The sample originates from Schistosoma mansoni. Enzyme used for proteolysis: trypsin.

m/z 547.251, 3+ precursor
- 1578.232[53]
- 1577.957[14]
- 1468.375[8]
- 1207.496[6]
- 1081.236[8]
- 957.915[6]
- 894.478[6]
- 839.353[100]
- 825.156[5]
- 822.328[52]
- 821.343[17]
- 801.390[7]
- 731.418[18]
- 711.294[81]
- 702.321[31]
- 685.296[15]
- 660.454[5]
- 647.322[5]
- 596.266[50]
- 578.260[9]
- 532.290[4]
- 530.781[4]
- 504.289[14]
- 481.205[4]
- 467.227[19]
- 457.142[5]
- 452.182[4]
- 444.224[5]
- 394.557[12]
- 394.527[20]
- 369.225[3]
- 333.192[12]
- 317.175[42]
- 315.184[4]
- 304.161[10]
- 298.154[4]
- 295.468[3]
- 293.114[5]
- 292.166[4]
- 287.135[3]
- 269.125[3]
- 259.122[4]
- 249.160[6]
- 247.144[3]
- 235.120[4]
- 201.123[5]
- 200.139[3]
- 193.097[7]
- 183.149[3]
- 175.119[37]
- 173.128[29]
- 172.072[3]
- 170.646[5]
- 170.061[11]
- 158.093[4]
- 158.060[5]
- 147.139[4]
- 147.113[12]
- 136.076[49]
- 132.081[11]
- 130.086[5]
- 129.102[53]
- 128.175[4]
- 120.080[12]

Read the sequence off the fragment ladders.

For the precursor at m/z 547.251 in charge state 3+, the neutral mass is 1638.731 Da.

y ions, from the C-terminus, starting at water plus a proton (19.018):
y1 175.119: +156.101 = R
y2 304.161: +129.042 = E
y3 467.227: +163.066 = Y
y4 596.266: +129.039 = E
y5 711.294: +115.028 = D
y6 839.353: +128.059 = Q
How far from the last y ion to MH+? 800.39 = an unassigned stretch

b series, N-terminal residue first, counted from a proton (1.007):
b2 315.184: +314.177 = possibly K + W
b3 444.224: +129.040 = E
b? 702.321: +258.097 = possibly E + E
b? 801.390: +99.069 = V

What the steps support is [314.177]E[258.097]VQDEYER; they leave the rest open.

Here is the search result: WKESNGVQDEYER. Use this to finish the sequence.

- WK: calculated 314.174, observed 314.177
- SNG: calculated 258.096, observed 258.097
Its calculated mass is 1638.727 Da, and the precursor gives 1638.731.

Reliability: 99%
Matched peaks: y6 at 839.353, y5 at 711.294, y6-NH3 at 822.328, y4 at 596.266, Y immonium at 136.076, y1 at 175.119, b6 at 702.321, y3 at 467.227, y6-H2O at 821.343, b6-NH3 at 685.296, y2 at 304.161, y4-H2O at 578.260, b7 at 801.390, int. EY at 293.114, b3 at 444.224, b2 at 315.184, b2++ at 158.093, b2-NH3 at 298.154, int. NG at 172.072, y2-NH3 at 287.135